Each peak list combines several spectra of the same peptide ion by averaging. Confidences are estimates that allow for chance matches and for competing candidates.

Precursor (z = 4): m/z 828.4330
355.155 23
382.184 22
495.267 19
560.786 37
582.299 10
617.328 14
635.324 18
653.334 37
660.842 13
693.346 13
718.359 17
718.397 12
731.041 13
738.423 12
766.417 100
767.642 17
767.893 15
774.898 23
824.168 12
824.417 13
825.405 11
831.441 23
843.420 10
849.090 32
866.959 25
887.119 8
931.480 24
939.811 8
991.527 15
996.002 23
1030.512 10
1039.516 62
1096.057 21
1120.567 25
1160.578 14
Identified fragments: {"b7": 766.417, "y19 2+": 1039.516, "b6": 653.334, "b10 2+": 560.786, "y23 3+": 849.090, "y16 2+": 866.959, "b10": 1120.567, "y17 2+": 931.480, "y14 2+": 774.898, "y18 2+": 996.002, "y15 2+": 831.441, "int PQE": 355.155, "b3": 382.184, "y20 2+": 1096.057, "b4": 495.267, "b6-H2O": 635.324, "y13 2+": 718.359, "b9": 991.527, "y21 2+": 1160.578, "b11 2+": 617.328, "y19 3+": 693.346, "y20 3+": 731.041, "b12 2+": 660.842, "parent-NH3 4+ isotope": 824.417, "a7": 738.423, "parent-NH3 4+": 824.168, "y7": 718.397, "b15 2+": 825.405, "b5": 582.299, "y19-H2O 2+": 1030.512}
Proposed sequence: MIHISALPQEISEEAILNHLSEHGTVVNTK (confidence 99%)
Mods: none
Molecular formula: C144H236N40O47S
Intensity explained: 92%
Bonds covered: 15 of 29
Order taken from the database: M1-H3, P8-Q9, N18-H23, G24-K30

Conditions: Taxon: Zea mays. MS/MS fragmentation: CID.